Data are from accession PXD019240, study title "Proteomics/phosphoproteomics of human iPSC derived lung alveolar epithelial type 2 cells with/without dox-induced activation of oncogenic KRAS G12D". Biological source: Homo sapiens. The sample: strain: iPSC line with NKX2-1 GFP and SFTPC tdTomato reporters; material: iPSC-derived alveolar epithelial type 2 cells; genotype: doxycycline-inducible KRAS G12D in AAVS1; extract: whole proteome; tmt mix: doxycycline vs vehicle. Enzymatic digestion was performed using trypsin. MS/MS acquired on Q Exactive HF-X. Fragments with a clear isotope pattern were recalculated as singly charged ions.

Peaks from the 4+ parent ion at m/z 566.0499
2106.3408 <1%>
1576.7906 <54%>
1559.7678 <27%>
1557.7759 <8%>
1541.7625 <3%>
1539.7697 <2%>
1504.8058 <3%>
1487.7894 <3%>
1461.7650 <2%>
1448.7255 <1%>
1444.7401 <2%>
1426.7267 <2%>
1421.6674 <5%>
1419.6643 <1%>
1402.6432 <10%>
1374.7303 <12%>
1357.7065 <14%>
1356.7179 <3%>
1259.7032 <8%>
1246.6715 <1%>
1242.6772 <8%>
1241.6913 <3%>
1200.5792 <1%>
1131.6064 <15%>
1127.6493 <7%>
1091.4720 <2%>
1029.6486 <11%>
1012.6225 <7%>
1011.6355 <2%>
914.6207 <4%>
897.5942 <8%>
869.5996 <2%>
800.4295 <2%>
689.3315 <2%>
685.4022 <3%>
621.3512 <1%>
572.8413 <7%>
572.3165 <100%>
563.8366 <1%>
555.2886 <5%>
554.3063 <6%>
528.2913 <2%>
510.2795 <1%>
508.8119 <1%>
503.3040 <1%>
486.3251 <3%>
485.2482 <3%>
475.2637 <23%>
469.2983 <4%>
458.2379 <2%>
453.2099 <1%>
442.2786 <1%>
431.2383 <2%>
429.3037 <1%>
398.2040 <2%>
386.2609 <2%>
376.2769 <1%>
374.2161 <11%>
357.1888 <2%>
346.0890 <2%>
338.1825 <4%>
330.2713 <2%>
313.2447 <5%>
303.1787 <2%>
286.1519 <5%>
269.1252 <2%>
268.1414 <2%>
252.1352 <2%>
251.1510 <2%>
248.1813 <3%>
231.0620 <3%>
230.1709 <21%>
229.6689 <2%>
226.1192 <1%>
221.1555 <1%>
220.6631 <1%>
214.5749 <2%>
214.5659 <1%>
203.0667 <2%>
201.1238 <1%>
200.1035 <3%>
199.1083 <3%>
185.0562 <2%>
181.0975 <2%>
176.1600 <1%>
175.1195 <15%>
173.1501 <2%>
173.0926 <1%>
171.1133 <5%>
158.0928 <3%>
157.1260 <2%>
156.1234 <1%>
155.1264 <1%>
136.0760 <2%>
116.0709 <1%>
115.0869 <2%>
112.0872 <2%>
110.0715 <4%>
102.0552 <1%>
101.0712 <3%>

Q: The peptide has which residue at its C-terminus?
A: R, that is, arginine.

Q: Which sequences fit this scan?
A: QK(tmt)AK(tmt)DDDDSDIPTAQR
Confidence in the match: secure

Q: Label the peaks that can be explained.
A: 101.0712 is a1+; 112.0872 is imm R-NH3; 158.0928 is y1-NH3+; 171.1133 is int PT-CO; 173.0926 is int TA; 175.1195 is y1+; 181.0975 is int PT-H2O; 185.0562 is int DS-H2O; 199.1083 is int PT; 200.1035 is int AQ; 203.0667 is int DS; 230.1709 is cleaved tag; 231.0620 is int DD; 286.1519 is y2-NH3+; 303.1787 is y2+; 346.0890 is int DDD; 357.1888 is y3-NH3+; 374.2161 is y3+; 398.2040 is int PTAQ; 429.3037 is int K(tmt)A; 458.2379 is y4-NH3+; 469.2983 is b2-NH3+; 475.2637 is y4+; 486.3251 is b2+; 554.3063 is y5-H2O+; 555.2886 is y5-NH3+; 563.8366 is b6-H2O++; 572.3165 is y5+; 572.8413 is b6++; 621.3512 is b7-H2O++; 685.4022 is y6+; 800.4295 is y7+; 897.5942 is b4-NH3+; 914.6207 is b4+; 1011.6355 is b5-H2O+; 1012.6225 is b5-NH3+; 1029.6486 is b5+; 1127.6493 is b6-NH3+; 1241.6913 is b7-H2O+; 1242.6772 is b7-NH3+; 1259.7032 is b7+; 1356.7179 is b8-H2O+; 1357.7065 is b8-NH3+; 1374.7303 is b8+; 1444.7401 is b9-NH3+; 1461.7650 is b9+; 1559.7678 is b10-NH3+; 1576.7906 is b10+

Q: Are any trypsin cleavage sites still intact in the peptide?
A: Yes: after K2 and K4 (2 in all).

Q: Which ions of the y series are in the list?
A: y1, y2, y3, y4, y5, y6 and y7.